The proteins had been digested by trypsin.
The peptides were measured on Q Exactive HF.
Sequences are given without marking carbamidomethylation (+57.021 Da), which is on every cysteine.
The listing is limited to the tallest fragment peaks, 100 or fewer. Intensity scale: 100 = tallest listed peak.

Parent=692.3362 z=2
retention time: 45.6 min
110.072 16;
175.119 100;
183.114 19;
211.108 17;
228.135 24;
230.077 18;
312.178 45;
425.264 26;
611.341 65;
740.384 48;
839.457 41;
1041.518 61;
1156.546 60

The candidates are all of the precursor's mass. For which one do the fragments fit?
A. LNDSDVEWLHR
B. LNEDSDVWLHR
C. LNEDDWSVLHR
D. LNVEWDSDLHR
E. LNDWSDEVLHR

A, i.e. LNDSDVEWLHR. Matches (b and y ions) = 9 for A, 6 for B, 5 for C, 5 for D and 6 for E.

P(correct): 99%
Peak assignments: 175.119 (y1), 611.341 (y4), 1041.518 (y8), 1156.546 (y9), 740.384 (y5), 312.178 (y2), 839.457 (y6), 425.264 (y3), 228.135 (b2), 230.077 (int. ND), 211.108 (b2-NH3), 110.072 (imm(H))